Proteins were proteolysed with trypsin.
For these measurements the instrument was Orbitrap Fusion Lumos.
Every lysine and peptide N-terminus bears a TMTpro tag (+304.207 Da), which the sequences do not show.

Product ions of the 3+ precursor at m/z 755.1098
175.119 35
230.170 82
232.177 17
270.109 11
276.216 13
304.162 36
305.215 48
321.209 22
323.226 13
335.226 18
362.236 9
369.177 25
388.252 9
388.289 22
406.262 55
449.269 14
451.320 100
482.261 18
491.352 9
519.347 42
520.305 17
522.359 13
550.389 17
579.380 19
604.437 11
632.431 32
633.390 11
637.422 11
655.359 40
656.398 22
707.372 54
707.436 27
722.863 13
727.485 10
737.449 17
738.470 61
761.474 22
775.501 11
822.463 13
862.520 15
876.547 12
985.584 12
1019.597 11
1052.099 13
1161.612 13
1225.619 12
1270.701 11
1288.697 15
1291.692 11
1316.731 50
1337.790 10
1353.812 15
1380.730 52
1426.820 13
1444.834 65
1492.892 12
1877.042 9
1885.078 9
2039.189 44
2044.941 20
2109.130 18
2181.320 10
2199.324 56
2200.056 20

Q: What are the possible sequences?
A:
1. TIIETM[+15.9949]KDQQK - 99%

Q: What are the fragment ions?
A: 451.320 -> y1; 579.380 -> y2; 707.436 -> y3; 822.463 -> y4; 406.262 -> b1; 519.347 -> b2; 632.431 -> b3; 761.474 -> b4; 862.520 -> b5; 1492.892 -> b8-CH4SO; 491.352 -> a2; 604.437 -> a3; 305.215 -> intact tag

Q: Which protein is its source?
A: SH3 domain-containing kinase-binding protein 1 (Sh3kbp1, Q8R550), residues 665 to 675.

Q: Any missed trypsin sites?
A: Cleavage was missed after K7, for a total of 1.